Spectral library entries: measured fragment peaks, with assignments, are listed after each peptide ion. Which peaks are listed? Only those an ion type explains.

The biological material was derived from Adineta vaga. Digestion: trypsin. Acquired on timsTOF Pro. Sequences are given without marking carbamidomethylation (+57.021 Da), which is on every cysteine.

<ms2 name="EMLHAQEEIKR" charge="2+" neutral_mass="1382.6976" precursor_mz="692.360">
<mz>209.102 233.095 251.150 261.088 303.216 329.146 374.175 416.301 483.237 493.223 497.260 497.761 505.774 511.234 545.339 553.302 562.318 564.256 582.273 627.837 628.342 674.384 683.354 683.853 710.331 784.442 785.403 802.444 821.354 839.361 856.455 873.477 968.420 993.514 1010.537 1123.618</mz>
<ab>0.04 0.06 0.06 0.07 0.07 0.03 0.03 0.08 0.12 0.11 0.05 0.06 0.61 0.26 0.12 0.02 0.33 0.06 0.18 0.08 0.09 0.23 0.84 0.86 0.07 0.03 0.04 0.49 0.02 0.04 0.08 1.00 0.03 0.02 0.30 0.09</ab>
<ion>"int. HA" "a2" "int. LH" "b2" "y2" "int. AQE" "b3" "y3" "a4" "b4-H2O" "y8-NH3^2" "y8-NH3^2 isotope" "y8^2" "b4" "y4" "y9-H2O^2" "y9^2" "b5-H2O" "b5" "y10^2" "y10^2 isotope" "y5" "precursor-H2O^2" "precursor-NH3^2" "b6" "y6-H2O" "y6-NH3" "y6" "b7-H2O" "b7" "y7-NH3" "y7" "b8" "y8-NH3" "y8" "y9"</ion>
</ms2>
Confidence: 99%

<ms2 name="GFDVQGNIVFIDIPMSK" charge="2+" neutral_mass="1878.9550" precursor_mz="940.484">
<mz>320.125 419.191 462.241 547.241 575.324 701.293 803.435 831.408 930.469 950.510 1049.563</mz>
<ab>0.31 0.26 1.00 0.21 0.35 0.13 0.20 0.27 0.45 0.33 0.29</ab>
<ion>"b3" "b4" "y4" "b5" "y5" "b7-NH3" "y7" "b8" "b9" "y8" "y9"</ion>
</ms2>
Confidence: 99%

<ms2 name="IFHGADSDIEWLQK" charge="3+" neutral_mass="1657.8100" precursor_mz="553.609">
<mz>275.171 300.173 321.157 380.208 398.219 422.189 427.244 455.245 547.940 557.311 574.335 641.304 703.381 728.330 799.431 816.459 825.359 843.365 928.453 938.431 956.443 1085.490</mz>
<ab>0.07 0.04 0.04 0.05 0.10 0.18 0.05 0.04 0.05 0.07 0.64 0.09 0.58 0.12 0.06 0.07 0.10 1.00 0.05 0.04 0.05 0.12</ab>
<ion>"y2" "int. WL" "b6^2" "b3-H2O" "b3" "b8^2" "a4" "b4" "precursor-NH3^3" "y4-NH3" "y4" "b6" "y5" "b7" "y6-NH3" "y6" "b8-H2O" "b8" "a9" "b9-H2O" "b9" "b10"</ion>
</ms2>
Confidence: 99%